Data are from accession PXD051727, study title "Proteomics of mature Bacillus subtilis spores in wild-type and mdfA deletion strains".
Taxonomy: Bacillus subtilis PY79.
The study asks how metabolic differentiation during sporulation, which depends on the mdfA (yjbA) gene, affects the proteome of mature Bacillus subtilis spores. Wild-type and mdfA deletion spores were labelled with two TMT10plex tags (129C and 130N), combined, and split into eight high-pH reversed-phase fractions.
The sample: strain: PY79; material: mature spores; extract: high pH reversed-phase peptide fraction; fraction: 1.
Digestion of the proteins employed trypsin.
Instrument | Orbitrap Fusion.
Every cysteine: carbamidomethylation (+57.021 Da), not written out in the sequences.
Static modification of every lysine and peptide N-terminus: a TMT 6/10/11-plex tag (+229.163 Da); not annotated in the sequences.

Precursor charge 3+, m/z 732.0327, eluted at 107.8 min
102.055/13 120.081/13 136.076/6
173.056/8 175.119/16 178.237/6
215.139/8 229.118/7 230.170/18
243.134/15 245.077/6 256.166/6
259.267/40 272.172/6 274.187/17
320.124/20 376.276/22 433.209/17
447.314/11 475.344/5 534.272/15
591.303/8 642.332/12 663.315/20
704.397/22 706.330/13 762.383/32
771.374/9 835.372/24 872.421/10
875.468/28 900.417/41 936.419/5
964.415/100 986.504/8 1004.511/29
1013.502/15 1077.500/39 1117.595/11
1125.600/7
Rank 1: M(+15.99)VDDEELLELVEMEVR
Confidence: 99%
Lower-ranked matches: none found
Molecular formula: C90[13C]4H157N20[15N]O34S2; Calculated monoisotopic mass: 2193.0748 Da; Share of listed intensity explained: 72%; Bonds covered: 12 of 15
Peaks accounted for: imm E = 102.055 | y1 = 175.119 | EL-28 internal = 215.139 | VE internal = 229.118 | whole tag = 230.170 | EL internal = 243.134 | DE internal = 245.077 | y2 = 274.187 | y4 = 534.272 | b3 = 591.303 | b4-64 = 642.332 | y5 = 663.315 | b4 = 706.330 | y6 = 762.383 | b5-64 = 771.374 | b5 = 835.372 | y7 = 875.468 | b6-64 = 900.417 | a6 = 936.419 | b6 = 964.415 | y8-18 = 986.504 | y8 = 1004.511 | b7-64 = 1013.502 | b7 = 1077.500 | y9 = 1117.595